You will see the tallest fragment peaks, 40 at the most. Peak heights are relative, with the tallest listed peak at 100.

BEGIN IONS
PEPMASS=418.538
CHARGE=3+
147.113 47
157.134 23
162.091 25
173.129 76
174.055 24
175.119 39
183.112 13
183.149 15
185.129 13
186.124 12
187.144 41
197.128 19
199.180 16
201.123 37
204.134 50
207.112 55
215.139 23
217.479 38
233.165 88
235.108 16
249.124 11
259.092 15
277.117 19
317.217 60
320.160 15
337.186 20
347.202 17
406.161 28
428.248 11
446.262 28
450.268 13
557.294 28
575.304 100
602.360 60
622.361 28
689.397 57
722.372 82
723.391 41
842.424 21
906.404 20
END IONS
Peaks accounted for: 147.11 is y1, 906.40 is y7, 235.11 is b2, 207.11 is a2
Best hit: FSLAEM[Oxidation]HFQK
Estimated confidence: 0.85
Competing matches: something unlisted (0.15)
Chemical formula: C57H84N14O16S; Explained intensity: 10%; Bond coverage: 3 of 9; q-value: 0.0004; Protein's organism: Homo sapiens; Neutral mass: 1252.592 Da; Order taken from the database: F1-S2, A4-Q9

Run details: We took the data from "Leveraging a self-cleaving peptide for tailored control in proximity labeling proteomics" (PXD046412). The specimen is from Homo sapiens. The sample: material: cells; extract: streptavidin pull-down of biotinylated proteins. The enzyme used for digestion was trypsin. Instrument used: Q Exactive HF. Note that fragments of known charge are reported as if singly charged.